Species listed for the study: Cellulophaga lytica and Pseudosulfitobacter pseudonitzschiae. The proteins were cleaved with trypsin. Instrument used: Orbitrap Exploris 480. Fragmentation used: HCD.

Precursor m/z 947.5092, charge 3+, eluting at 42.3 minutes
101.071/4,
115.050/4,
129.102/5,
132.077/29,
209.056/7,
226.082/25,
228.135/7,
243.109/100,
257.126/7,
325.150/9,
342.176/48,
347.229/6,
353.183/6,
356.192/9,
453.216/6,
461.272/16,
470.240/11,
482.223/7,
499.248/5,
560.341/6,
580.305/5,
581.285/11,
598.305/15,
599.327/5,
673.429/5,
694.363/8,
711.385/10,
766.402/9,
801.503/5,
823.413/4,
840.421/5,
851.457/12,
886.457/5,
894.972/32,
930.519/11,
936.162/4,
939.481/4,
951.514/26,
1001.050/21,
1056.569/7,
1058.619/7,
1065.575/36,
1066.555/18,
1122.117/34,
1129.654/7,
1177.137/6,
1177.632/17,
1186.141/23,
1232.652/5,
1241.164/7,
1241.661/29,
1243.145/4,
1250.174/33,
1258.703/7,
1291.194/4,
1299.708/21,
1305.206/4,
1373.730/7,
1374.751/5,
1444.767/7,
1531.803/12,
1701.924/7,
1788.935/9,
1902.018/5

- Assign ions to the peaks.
  347.23 y3; 461.27 y4; 560.34 y5; 673.43 y6; 930.52 y8; 1058.62 y9; 1129.65 y10; 1258.70 y11; 1373.73 y12; 1444.77 y13; 1531.80 y14; 766.40 y14 2+; 1701.92 y16; 851.46 y16 2+; 1788.94 y17; 894.97 y17 2+; 1902.02 y18; 951.51 y18 2+; 1001.05 y19 2+; 1065.58 y20 2+; 1122.12 y21 2+; 1186.14 y22 2+; 1250.17 y23 2+; 1299.71 y24 2+; 243.11 b2; 342.18 b3; 470.24 b4; 598.31 b5; 711.39 b6; 840.42 b7; 939.48 b8; 129.10 y1-H2O; 1241.66 y11-NH3; 886.46 y17-NH3 2+; 1056.57 y20-H2O 2+; 1177.14 y22-H2O 2+; 1177.63 y22-NH3 2+; 1241.16 y23-H2O 2+; 1291.19 y24-NH3 2+; 226.08 b2-NH3; 325.15 b3-NH3; 453.22 b4-NH3; 694.36 b6-NH3; 228.14 int QV; 257.13 int QQ; 356.19 int QVQ; 101.07 immonium Q

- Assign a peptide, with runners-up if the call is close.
  NQVQQLEVISGLSADEAKEQLVNSLK
Estimated probability: 99%

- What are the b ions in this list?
  b2, b3, b4, b5, b6, b7 and b8.